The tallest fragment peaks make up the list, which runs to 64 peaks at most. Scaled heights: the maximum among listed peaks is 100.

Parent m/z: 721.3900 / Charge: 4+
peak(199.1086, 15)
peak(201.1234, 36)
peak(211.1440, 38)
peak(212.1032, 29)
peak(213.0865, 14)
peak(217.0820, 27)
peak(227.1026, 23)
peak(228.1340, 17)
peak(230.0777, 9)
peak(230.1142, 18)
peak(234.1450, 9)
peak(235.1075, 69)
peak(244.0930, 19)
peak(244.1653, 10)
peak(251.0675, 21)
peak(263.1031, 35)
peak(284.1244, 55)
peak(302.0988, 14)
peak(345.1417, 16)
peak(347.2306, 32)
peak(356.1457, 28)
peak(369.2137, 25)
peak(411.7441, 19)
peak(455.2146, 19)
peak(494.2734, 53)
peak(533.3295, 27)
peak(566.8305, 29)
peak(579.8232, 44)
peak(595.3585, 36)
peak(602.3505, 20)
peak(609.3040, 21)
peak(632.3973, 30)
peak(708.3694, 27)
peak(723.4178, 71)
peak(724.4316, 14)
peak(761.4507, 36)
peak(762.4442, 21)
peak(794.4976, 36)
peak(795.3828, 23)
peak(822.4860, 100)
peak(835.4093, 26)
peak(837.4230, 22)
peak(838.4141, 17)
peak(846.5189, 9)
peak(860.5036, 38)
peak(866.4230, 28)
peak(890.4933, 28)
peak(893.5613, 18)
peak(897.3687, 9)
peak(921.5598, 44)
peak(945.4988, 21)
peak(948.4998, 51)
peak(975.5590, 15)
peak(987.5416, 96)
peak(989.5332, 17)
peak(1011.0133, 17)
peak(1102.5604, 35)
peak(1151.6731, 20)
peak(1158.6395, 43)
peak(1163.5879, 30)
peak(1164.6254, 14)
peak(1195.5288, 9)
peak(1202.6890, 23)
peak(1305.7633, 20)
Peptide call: RPLIDQVVQTALSETQDPEEVSVTVK picked at isotope +1
Chance of being right: 90%
Other candidates: nothing close
Elemental formula: C124H209N33O45
Matched intensity: 42%
Source protein: Clathrin heavy chain 1 (CLTC, Q00610)
Protein's organism: Homo sapiens
Neutral mass: 2881.531 Da (M+1 peak)
Residues whose order the peaks leave open: R1-D5, Q9-T10, A11-Q16, S22-V23, T24-K26
Labelled peaks: 347.2306 (y3) | 533.3295 (y5) | 632.3973 (y6) | 761.4507 (y7) | 890.4933 (y8) | 987.5416 (y9) | 494.2734 (y9++) | 1102.5604 (y10) | 866.4230 (y16++) | 595.3585 (b5) | 723.4178 (b6) | 822.4860 (b7) | 411.7441 (b7++) | 921.5598 (b8) | 566.8305 (b10-H2O++) | 602.3505 (b11-H2O++) | 893.5613 (a8) | 345.1417 (int(TQD)) | 356.1457 (int(PEE)) | 455.2146 (int(PEEV))

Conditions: Sample species: Homo sapiens. The sample was digested using trypsin. The experiment used HCD for fragmentation.